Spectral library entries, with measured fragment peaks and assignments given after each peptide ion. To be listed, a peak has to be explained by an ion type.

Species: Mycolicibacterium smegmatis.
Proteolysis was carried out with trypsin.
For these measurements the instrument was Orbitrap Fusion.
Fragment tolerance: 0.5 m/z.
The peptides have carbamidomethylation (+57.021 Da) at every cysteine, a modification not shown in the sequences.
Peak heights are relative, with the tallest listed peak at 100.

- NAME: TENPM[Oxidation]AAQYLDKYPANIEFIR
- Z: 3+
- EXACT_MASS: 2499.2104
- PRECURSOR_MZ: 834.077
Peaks
136.00; 30 imm(Y) | 175.11; 24 y1 | 203.06; 37 a2 |
213.11; 15 b2-18 | 231.12; 36 b2 | 288.18; 18 y2 |
345.14; 15 b3 | 435.35; 13 y3 | 480.35; 21 y8^2 |
683.44; 14 y11^2 | 791.47; 13 y6 | 862.51; 13 y7 |
959.53; 100 y8 | 960.51; 38 y8+i | 1078.92; 21 y18^2 |
1122.56; 19 y9 | 1250.75; 14 y10
$$$$
Probability: 99%

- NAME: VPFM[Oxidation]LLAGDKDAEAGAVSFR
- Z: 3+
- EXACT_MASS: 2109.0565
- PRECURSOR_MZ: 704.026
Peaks
175.11; 56 y1 | 392.16; 70 y3-17 | 409.26; 35 y3 |
576.20; 36 y11^2 | 636.39; 100 y6 | 637.30; 34 y6+i |
671.13; 35 y19^3 | 697.50; 36 y14^2 | 707.43; 99 y7 |
708.43; 37 y7+i | 754.01; 39 y15^2 | 836.49; 62 y8 |
907.51; 64 y9 | 957.80; 35 y18^2 | 1022.54; 57 y10
$$$$
Probability: 99%

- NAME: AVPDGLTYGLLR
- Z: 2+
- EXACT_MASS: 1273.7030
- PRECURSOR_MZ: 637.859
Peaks
136.15; 75 imm(Y) | 143.16; 67 a2 | 157.10; 51 y1-18 |
171.15; 20 b2 | 175.16; 66 y1 | 270.13; 67 y2-18 |
355.19; 37 a4 | 458.30; 35 y4 | 553.08; 68 y10^2 |
621.35; 48 y5 | 722.43; 100 y6 | 723.43; 44 y6+i |
892.54; 92 y8 | 893.55; 41 y8+i | 1007.59; 79 y9 |
1008.51; 63 y9+i | 1104.61; 45 y10
$$$$
Probability: 99%